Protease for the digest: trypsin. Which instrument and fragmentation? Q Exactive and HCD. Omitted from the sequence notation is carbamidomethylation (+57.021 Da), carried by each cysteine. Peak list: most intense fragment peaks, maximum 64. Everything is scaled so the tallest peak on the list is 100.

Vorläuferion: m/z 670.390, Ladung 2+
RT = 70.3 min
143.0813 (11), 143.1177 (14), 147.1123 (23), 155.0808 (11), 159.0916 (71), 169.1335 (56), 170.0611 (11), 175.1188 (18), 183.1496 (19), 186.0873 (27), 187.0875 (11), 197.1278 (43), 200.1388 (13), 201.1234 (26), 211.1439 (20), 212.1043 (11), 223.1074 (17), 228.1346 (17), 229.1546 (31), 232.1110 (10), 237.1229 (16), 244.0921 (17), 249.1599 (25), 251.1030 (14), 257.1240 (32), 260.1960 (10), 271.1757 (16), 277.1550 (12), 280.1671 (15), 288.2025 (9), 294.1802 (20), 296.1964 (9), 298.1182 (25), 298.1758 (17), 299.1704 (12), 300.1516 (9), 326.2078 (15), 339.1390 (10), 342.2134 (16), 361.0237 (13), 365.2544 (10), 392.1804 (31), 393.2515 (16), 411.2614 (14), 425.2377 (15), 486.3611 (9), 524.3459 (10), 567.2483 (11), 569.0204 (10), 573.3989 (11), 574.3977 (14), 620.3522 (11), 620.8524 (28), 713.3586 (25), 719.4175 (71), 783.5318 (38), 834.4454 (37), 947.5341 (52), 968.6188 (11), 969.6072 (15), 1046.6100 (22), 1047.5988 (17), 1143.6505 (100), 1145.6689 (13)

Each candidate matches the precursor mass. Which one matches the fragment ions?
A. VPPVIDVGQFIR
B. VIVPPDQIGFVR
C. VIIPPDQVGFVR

A, i.e. VPPVIDVGQFIR. The matched b and y ions number 12 for A, 4 for B and 2 for C.

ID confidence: 0.99
Peak identities: 1143.6505 [y10+], 719.4175 [y6+], 169.1335 [a2+], 947.5341 [y8+], 197.1278 [b2+], 834.4454 [y7+], 620.8524 [y11++], 1046.6100 [y9+], 294.1802 [b3+], 175.1188 [y1+], 393.2515 [b4+], 271.1757 [y2-NH3+], 425.2377 [int. PVID], 620.3522 [y5+], 365.2544 [a4+], 288.2025 [y2+]